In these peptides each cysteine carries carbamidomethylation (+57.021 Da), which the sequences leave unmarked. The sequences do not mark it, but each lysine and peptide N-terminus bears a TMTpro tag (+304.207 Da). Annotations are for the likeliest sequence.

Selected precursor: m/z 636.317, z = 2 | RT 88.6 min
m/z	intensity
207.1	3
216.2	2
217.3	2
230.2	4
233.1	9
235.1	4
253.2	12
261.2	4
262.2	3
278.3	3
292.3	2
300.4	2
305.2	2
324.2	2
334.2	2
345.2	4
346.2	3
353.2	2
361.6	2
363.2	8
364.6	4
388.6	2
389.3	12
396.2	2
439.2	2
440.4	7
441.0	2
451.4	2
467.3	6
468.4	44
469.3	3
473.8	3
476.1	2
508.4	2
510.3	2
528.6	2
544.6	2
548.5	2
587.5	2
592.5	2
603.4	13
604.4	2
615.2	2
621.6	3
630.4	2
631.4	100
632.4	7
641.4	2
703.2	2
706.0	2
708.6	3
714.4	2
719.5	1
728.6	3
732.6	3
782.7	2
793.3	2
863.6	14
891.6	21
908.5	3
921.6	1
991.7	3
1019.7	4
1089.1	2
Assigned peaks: 253.2 y2 +SF | 641.4 y5 +PYQ | 468.4 b1 +Y | 631.4 b2 +Y | 728.6 b3 +P | 891.6 b4 +Y | 1019.7 b5 +Q | 235.1 y2-H2O | 363.2 y3-H2O | 440.4 a1 | 603.4 a2 | 863.6 a4 | 991.7 a5 | 469.3 b1 13C | 632.4 b2 13C
Peptide candidates: {"YYPYQSF": "probable, 90%"}
PTMs: only the fixed ones | Formula: C57[13C]7H83N9[15N]2O16 | Calculated mass: 1270.6195 Da | From protein: Galectin-3-binding protein (LGALS3BP, Q08380) | Location: 455-461 | Observed mass: 1270.619 Da | Stretches of unproven order: S6-F7

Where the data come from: Species sampled: Homo sapiens. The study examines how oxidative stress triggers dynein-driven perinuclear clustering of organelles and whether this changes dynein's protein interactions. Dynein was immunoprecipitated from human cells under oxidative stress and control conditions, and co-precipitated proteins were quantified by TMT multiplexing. The peptides result from digestion with trypsin. Acquisition details: instrument Orbitrap Eclipse, fragmentation HCD. Fragment tolerance: 0.5 m/z.